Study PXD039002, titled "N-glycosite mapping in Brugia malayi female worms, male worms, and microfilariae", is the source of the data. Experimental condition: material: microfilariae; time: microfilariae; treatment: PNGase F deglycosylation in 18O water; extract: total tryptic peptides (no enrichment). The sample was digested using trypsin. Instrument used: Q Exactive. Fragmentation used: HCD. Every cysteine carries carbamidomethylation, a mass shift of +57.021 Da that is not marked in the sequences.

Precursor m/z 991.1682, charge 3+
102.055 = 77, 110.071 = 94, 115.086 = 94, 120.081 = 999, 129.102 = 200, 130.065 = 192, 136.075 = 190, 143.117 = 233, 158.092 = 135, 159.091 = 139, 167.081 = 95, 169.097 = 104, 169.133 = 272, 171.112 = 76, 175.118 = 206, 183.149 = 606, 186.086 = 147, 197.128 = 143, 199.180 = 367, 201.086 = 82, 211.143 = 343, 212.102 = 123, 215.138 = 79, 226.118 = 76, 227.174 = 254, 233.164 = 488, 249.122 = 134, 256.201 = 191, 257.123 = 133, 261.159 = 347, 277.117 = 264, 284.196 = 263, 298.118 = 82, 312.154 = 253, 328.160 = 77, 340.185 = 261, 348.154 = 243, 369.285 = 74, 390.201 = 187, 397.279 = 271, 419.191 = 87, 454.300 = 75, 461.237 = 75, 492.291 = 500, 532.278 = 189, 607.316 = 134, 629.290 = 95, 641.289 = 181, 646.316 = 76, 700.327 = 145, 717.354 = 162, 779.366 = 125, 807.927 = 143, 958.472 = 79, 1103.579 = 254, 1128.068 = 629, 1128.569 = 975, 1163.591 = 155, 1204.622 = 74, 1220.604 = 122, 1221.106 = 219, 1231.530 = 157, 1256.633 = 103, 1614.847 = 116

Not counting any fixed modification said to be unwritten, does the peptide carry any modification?
No reportable modification.

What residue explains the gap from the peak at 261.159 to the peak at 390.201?
With a residue mass of 129.043, glutamate (E) matches the gap of 129.042.

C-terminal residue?
Arginine (R).

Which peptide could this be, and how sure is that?
IFEAANAPIEWDPVDVTPVKGDDGIFR - 0.99

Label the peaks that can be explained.
F immonium 120.081
y20++ iso1 1128.569
y20++ 1128.068
internal PI-CO 183.149
y4 492.291
a2 233.164
b2 261.159
internal PI 211.143
internal PV-CO 169.133
internal FE 277.117
internal PIE 340.185
y10 1103.579
internal DPV 312.154
internal FEA 348.154
internal GI-CO 143.117
y22++ iso1 1221.106
y1 175.118
b5 532.278
b3 390.201
internal PIEWD 641.289
b7 717.354
y21++ 1163.591
internal AN 186.086
b7-NH3 700.327
internal PV 197.128
y15++ 807.927
W immonium 159.091
y1-NH3 158.092
internal FE-CO 249.122
y5 607.316
internal AAN 257.123
y7 779.366
y22++ 1220.604
y15 1614.847
internal AP 169.097
b6-NH3 629.290
internal FEAA 419.191
internal EA 201.086
y17++ 958.472
E immonium 102.055
internal AANA 328.160
internal GI 171.112
b6 646.316
b4 461.237
y11 1204.622